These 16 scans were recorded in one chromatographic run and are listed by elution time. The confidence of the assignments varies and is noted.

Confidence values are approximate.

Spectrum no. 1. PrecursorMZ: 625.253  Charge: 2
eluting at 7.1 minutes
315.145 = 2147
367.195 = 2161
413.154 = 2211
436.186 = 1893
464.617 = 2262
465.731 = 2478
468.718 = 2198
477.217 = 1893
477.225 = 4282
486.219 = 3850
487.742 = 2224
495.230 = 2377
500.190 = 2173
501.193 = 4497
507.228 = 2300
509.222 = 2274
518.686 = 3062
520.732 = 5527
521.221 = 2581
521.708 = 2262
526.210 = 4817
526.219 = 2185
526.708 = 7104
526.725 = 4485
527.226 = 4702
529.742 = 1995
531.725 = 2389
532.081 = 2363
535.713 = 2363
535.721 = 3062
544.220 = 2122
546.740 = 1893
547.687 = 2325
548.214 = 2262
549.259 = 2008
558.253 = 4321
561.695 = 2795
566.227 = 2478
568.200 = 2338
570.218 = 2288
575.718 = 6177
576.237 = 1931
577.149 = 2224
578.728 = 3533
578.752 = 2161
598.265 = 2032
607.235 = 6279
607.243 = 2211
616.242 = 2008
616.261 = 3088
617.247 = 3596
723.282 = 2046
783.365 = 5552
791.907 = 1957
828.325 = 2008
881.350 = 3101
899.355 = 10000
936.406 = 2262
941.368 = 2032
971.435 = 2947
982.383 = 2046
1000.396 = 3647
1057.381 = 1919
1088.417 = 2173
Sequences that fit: none found

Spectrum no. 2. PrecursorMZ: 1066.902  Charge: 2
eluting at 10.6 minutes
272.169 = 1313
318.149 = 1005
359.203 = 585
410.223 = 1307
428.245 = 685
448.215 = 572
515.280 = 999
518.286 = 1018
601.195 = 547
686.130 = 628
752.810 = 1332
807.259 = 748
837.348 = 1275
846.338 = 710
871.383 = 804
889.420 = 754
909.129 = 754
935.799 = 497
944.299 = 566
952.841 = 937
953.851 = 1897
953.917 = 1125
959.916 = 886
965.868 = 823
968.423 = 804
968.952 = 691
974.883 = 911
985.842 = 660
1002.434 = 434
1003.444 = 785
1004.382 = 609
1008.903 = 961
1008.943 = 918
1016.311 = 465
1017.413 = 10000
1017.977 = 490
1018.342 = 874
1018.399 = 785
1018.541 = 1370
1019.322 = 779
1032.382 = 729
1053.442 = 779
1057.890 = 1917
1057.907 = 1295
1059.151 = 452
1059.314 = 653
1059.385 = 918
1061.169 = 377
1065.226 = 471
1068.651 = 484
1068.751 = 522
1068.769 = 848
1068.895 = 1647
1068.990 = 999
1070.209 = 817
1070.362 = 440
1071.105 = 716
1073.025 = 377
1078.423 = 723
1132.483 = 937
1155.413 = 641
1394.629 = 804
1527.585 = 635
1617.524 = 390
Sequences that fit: no peptide assigned

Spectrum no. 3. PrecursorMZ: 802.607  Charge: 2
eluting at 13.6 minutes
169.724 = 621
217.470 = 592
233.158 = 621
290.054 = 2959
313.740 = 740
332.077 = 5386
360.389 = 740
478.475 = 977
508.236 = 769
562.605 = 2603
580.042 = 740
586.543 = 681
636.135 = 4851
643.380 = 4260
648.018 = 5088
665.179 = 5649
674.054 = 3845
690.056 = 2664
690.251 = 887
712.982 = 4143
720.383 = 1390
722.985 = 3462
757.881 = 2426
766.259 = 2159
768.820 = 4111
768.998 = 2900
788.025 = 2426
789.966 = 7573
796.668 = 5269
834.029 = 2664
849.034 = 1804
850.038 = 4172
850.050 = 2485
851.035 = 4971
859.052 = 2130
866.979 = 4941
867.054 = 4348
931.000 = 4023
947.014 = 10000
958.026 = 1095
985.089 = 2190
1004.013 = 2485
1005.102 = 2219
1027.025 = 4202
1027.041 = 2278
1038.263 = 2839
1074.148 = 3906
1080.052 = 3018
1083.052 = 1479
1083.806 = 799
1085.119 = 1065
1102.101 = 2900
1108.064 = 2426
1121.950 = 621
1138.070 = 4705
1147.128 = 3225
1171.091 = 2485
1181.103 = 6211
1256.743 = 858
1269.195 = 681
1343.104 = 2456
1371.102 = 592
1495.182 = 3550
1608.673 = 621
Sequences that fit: no peptide assigned

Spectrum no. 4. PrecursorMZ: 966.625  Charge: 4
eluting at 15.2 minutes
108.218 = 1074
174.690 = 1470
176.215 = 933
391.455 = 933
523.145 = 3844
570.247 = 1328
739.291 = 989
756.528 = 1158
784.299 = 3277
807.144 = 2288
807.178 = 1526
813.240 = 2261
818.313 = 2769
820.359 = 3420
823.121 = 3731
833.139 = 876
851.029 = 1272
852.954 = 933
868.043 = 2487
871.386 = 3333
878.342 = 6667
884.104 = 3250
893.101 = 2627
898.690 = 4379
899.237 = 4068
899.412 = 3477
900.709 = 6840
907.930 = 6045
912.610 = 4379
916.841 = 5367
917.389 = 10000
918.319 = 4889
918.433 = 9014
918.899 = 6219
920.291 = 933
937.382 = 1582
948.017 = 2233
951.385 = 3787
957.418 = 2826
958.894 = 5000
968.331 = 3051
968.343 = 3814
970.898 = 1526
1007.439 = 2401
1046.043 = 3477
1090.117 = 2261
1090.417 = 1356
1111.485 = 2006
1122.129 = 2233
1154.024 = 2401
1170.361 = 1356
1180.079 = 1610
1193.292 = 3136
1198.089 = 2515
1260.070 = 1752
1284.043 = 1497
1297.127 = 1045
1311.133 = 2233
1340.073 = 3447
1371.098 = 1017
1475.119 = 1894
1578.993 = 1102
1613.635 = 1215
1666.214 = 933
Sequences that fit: unassigned

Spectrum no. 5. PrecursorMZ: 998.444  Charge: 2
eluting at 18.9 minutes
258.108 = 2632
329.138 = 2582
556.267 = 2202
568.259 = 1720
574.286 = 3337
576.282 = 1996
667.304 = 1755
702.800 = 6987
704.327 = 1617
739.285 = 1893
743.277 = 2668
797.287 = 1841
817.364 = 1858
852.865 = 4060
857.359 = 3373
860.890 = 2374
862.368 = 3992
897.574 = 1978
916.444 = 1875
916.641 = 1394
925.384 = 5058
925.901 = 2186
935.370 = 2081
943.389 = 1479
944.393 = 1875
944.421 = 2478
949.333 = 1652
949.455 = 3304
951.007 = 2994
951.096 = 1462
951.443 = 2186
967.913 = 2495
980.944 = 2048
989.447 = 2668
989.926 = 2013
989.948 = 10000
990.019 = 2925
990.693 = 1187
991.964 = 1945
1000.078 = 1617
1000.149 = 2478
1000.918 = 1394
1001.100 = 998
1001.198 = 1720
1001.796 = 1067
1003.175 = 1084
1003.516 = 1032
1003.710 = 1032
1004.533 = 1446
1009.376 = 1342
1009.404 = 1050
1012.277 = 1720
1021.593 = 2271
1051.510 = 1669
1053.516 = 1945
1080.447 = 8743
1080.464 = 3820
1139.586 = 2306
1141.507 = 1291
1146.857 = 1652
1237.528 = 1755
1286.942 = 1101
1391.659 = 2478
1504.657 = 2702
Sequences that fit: {"TSSAQVEGGVHSLHSY(ph)EK": "highly likely"}
PTMs: phosphorylation on Y16 | Molecular formula: C81H127N24O33P | Intensity explained: 34% | Cleavages seen: 7 of 17 | Order taken from the database: T1-S3, A4-V6, E7-G9, S12-L13, H14-E17
Peaks accounted for: b3-H2O at 258.108, b6-H2O at 556.267, b6 at 574.286, y12-H2O^2+ at 702.800, y5 at 743.277, b9 at 817.364, y15^2+ at 860.890, b10 at 916.444, b17^2+ at 925.384, y7 at 943.389, precursor-H3PO4^2+ at 949.455, precursor-H2O^2+ at 989.447, precursor-NH3^2+ at 989.926, b11 at 1053.516, y8 at 1080.447, y13-NH3 at 1504.657

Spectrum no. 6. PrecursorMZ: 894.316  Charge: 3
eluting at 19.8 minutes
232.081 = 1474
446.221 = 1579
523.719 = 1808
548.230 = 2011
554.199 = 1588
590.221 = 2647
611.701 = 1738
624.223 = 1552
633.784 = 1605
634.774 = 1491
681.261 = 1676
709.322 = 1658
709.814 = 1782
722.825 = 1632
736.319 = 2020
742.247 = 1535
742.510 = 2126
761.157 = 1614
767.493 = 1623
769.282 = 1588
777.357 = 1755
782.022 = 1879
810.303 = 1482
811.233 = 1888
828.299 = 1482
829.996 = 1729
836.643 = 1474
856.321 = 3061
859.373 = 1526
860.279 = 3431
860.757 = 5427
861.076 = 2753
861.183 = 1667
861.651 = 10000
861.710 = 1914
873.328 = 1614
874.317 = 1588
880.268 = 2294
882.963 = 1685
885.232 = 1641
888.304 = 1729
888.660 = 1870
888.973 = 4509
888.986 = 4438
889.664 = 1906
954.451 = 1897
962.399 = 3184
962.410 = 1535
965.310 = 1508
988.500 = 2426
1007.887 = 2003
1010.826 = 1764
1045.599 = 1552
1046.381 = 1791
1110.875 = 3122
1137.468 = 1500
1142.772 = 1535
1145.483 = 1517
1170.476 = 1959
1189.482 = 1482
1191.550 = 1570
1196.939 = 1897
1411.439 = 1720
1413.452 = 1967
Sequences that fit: {"C(cam)QTAEADS(ph)ES(ph)DHEVPEPESEM(ox)K": "highly likely"}
PTMs: carbamidomethylation on C1, phosphorylation on S8, phosphorylation on S10 and oxidation on M21 | Molecular formula: C99H155N27O52P2S2 | Intensity explained: 22% | Cleavages seen: 6 of 21 | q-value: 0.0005 | Order taken from the database: C1-Q2, T3-A4, D7-V14, P15-E16, P17-K22
Peaks accounted for: y4-CH4SO at 446.221, b5 at 590.221, y6 at 736.319, b14^2+ at 860.279, precursor-H3PO4^3+ at 861.651, precursor-H2O^3+ at 888.304, y8 at 962.410, y16^2+ at 1010.826, y18^2+ at 1110.875, y20^2+ at 1196.939

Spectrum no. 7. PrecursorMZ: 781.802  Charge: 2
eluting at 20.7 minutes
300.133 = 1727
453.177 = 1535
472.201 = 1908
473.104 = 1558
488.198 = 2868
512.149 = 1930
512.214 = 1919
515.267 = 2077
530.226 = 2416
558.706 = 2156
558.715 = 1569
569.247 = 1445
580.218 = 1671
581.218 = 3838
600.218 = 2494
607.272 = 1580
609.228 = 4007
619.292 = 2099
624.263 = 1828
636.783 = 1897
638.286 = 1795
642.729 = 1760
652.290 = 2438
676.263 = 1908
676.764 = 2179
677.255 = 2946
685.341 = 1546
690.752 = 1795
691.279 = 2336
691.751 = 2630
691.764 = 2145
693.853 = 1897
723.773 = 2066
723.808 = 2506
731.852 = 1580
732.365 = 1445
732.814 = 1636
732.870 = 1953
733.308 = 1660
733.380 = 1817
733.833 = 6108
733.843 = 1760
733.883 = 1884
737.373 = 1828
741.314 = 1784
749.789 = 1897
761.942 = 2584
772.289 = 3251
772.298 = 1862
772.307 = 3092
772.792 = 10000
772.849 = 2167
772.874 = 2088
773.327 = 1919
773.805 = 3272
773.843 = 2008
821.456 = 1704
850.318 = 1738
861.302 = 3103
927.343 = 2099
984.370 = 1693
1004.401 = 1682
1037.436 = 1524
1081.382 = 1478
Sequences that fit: no peptide assigned

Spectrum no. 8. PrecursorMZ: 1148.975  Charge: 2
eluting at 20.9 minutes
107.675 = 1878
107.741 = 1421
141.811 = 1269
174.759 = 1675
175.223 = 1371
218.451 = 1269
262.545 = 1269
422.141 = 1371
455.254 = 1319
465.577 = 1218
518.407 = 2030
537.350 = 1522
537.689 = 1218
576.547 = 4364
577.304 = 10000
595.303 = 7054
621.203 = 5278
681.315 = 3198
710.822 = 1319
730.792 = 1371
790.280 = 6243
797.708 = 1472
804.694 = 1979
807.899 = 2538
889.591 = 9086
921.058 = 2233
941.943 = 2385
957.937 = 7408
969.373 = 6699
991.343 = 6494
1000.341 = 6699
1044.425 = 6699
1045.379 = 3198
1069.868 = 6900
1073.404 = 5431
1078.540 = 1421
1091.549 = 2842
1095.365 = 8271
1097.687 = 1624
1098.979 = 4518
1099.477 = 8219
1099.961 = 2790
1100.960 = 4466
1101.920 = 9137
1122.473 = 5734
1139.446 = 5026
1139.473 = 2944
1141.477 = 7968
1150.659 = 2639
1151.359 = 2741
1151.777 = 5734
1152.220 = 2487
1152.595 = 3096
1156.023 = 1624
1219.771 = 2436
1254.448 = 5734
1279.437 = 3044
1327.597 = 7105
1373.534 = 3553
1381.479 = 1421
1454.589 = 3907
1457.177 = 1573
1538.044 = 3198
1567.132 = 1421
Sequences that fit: not identified

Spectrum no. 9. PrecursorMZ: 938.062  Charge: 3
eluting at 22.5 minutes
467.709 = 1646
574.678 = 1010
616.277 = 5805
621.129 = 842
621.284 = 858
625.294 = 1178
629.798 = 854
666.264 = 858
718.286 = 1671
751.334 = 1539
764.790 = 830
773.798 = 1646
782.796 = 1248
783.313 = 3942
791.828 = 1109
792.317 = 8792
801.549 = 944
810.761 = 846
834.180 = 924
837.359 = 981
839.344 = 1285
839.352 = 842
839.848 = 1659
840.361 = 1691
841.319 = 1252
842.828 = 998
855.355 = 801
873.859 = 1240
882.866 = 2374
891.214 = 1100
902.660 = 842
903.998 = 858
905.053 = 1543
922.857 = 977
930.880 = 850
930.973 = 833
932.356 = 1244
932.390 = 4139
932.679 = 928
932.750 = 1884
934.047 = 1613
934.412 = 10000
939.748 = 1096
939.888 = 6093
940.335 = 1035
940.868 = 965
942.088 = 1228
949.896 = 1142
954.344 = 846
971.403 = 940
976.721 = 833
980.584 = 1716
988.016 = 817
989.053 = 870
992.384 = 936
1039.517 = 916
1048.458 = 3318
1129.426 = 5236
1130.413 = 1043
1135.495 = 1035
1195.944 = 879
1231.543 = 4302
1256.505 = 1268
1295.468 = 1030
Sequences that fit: {"RGPNYTSGY(ph)GTNSELSNPSETESER": "about even", "RGPNY(ph)TSGYGTNSELSNPSETESER": "less likely"}
Positional isomers that this scan does not fully resolve.
Peaks accounted for for the leading candidate: y8^2+ at 467.709, y11-NH3^2+ at 616.277, y5 at 621.284, b12-NH3^2+ at 666.264, b13^2+ at 718.286, b14-H2O^2+ at 773.798, y7 at 837.359, b15^2+ at 839.352, b15^2+ M+1 at 839.848, b16-H2O^2+ at 873.859, b16^2+ at 882.866, b17-H2O^2+ at 930.880, precursor-NH3^3+ at 932.390, y8 at 934.412, b17^2+ at 939.888, y9 at 1048.458, y10 at 1135.495, y11-NH3 at 1231.543

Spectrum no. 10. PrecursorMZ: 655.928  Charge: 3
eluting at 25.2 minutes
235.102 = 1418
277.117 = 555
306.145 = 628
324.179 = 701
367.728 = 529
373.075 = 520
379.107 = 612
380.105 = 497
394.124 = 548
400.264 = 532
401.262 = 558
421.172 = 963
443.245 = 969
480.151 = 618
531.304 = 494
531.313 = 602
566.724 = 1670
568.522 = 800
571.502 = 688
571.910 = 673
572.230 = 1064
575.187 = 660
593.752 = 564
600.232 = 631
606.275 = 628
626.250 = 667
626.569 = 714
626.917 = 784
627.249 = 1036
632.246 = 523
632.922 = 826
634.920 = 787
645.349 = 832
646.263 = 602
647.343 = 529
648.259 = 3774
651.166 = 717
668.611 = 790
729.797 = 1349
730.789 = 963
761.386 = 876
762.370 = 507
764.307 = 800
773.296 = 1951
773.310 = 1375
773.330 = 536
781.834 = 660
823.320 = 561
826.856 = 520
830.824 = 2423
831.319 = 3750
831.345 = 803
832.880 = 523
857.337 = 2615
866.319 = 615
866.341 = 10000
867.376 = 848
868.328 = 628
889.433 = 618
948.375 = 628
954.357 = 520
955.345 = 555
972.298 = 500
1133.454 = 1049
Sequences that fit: {"AYADSYYY(ph)EDGGMKPR": "highly likely"}
PTMs: phosphorylation on Y8 | Molecular formula: C84H117N20O31PS | Intensity explained: 49% | Cleavages seen: 11 of 15 | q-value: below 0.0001 | Order taken from the database: E9-D10, K14-R16
Peaks accounted for: b3 at 306.145, y3 at 400.264, b4 at 421.172, y4 at 531.304, y9^2+ at 566.724, y15^3+ at 632.246, y6 at 645.349, y10^2+ at 648.259, YY(ph)ED internal at 651.166, y11^2+ at 729.797, y12-H2O^2+ at 764.307, y12^2+ at 773.310, y13^2+ at 830.824, y13^2+ M+1 at 831.319, y14-H2O^2+ at 857.337, y14^2+ at 866.341, y8 at 889.433

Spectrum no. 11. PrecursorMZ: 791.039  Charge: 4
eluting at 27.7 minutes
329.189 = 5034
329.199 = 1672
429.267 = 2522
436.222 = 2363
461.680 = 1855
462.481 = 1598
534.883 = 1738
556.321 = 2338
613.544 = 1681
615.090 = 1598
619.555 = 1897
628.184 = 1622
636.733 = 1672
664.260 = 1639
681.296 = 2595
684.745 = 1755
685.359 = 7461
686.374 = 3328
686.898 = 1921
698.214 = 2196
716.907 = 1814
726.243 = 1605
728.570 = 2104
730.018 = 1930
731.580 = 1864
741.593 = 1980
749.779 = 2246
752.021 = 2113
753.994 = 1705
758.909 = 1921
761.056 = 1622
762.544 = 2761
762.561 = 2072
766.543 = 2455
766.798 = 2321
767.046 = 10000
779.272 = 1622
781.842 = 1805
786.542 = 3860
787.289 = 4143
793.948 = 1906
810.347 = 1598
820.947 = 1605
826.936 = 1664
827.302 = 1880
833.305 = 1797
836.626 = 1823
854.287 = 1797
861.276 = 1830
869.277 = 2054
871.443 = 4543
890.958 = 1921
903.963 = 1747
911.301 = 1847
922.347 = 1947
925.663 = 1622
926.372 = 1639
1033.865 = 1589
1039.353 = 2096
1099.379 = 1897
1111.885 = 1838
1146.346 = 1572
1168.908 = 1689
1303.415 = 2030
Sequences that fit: unassigned

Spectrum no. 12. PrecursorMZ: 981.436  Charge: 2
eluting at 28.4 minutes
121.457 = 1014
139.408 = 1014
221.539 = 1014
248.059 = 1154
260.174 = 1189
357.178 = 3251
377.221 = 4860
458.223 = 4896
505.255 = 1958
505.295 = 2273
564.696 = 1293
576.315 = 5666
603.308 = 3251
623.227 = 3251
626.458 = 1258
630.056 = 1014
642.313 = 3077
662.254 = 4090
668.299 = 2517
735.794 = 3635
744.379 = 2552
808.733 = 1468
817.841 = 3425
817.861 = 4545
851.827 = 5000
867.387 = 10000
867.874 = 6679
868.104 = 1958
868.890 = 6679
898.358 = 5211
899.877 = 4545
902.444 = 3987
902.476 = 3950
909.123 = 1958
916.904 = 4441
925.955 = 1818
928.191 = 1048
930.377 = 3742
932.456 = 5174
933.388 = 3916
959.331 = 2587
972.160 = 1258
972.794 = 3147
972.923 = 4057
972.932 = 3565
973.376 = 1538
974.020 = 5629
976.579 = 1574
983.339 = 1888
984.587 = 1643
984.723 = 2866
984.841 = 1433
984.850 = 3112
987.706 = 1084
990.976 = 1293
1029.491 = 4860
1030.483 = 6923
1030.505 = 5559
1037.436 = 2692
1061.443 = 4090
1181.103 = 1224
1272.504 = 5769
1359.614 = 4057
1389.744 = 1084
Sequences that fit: {"LDVFQSY(ph)QSATHEQTK": "almost certain"}
PTMs: phosphorylation on Y7 | Molecular formula: C82H125N22O32P | Intensity explained: 28% | Cleavages seen: 8 of 15 | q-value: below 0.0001 | Order taken from the database: L1-D2, F4-Q5, S9-T11, E13-K16
Peaks accounted for: y4 at 505.255, b5 at 603.308, y5 at 642.313, y12-NH3^2+ at 735.794, y13^2+ at 817.841, y14^2+ at 867.387, b15-NH3^2+ at 899.877, precursor-H3PO4^2+ at 932.456, b7 at 933.388, precursor-NH3^2+ at 972.923, y9 at 1029.491, b8 at 1061.443, y10 at 1272.504

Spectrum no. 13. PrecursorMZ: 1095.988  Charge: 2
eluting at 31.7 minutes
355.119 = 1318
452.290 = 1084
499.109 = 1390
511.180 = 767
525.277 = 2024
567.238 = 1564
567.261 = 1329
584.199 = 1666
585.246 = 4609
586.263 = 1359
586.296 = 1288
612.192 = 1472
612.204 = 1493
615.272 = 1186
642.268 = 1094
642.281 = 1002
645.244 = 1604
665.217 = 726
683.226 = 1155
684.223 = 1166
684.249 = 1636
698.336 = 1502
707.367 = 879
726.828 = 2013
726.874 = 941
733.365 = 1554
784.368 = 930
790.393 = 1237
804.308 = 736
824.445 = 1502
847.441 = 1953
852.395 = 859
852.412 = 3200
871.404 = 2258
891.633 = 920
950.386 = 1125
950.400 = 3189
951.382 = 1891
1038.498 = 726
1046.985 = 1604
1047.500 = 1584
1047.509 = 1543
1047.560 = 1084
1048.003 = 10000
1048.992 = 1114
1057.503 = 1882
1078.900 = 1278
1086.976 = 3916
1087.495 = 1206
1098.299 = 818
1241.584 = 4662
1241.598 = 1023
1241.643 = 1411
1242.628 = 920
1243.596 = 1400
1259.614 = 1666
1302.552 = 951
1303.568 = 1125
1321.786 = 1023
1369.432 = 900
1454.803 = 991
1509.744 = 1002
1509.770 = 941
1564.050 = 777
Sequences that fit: no confident match

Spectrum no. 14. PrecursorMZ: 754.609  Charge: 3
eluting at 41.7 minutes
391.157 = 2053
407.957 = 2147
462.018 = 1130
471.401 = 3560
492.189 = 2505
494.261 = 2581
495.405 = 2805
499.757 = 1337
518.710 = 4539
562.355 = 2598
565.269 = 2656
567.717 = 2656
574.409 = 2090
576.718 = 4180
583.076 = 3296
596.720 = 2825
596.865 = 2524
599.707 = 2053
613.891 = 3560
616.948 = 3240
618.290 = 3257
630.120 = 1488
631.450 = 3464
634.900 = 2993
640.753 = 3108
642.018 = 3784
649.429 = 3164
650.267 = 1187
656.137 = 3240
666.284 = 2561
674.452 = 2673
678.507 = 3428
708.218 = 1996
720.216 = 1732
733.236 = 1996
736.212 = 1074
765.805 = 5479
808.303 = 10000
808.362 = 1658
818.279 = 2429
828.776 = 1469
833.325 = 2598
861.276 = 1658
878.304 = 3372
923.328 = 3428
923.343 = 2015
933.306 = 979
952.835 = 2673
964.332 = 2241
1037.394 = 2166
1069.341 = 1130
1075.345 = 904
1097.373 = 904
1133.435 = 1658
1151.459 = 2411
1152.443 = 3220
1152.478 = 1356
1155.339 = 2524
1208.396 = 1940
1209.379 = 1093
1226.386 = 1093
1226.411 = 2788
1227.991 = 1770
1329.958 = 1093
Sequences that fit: {"SAAEMY(ph)GSSFDLDY(ph)DFQR": "more likely than not", "S(ph)AAEMYGSSFDLDY(ph)DFQR": "less likely"}
Positional isomers that this scan does not fully resolve.
Peaks accounted for for the leading candidate: y7^2+ at 518.710, y4 at 565.269, y8-NH3^2+ at 567.717, y9-H2O^2+ at 640.753, b6 at 733.236, y5 at 808.303, y13-NH3^2+ at 878.304, y6 at 923.328, y8-H2O at 1133.435, y8 at 1151.459, b11-H2O at 1208.396, b11 at 1226.411

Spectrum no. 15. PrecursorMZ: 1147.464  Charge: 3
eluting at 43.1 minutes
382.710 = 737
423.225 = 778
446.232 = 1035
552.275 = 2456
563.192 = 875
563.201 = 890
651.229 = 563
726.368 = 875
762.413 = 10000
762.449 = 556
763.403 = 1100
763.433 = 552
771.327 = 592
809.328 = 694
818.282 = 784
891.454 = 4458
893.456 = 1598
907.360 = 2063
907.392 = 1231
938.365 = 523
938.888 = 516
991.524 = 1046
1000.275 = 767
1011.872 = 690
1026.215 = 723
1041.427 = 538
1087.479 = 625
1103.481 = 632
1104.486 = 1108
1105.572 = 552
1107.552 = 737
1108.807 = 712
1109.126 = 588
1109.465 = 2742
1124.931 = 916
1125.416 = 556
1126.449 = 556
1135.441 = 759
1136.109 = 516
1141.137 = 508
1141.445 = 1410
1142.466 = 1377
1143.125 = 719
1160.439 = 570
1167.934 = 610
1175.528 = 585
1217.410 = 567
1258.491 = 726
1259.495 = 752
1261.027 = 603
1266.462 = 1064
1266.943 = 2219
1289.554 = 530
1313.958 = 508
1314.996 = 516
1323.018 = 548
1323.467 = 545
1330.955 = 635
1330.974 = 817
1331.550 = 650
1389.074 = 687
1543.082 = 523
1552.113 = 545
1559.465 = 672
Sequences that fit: unassigned

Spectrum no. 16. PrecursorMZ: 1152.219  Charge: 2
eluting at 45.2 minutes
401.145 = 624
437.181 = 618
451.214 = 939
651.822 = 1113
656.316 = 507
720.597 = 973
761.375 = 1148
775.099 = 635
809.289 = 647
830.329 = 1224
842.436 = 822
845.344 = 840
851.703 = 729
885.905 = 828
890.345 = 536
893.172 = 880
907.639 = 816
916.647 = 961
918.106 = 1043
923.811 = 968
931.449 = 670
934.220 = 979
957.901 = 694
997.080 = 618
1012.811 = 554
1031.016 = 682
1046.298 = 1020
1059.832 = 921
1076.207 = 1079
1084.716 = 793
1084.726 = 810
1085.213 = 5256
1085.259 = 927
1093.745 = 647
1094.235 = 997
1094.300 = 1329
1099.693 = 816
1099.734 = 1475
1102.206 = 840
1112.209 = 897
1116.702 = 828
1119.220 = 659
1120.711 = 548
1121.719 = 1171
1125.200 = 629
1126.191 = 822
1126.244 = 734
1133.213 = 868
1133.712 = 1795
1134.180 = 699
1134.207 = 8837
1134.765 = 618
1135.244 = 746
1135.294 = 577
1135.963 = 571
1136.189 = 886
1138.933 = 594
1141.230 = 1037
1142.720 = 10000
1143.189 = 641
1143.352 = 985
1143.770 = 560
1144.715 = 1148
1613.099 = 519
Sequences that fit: no reliable match

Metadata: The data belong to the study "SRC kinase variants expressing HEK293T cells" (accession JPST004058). Species sampled: Homo sapiens. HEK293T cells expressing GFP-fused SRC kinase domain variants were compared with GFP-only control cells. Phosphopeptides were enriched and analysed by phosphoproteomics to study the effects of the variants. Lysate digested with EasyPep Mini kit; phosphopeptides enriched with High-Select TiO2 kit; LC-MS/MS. Conditions of this sample: strain: HEK293T; material: cell lysate; extract: TiO2 phosphopeptide enrichment. Digest: trypsin.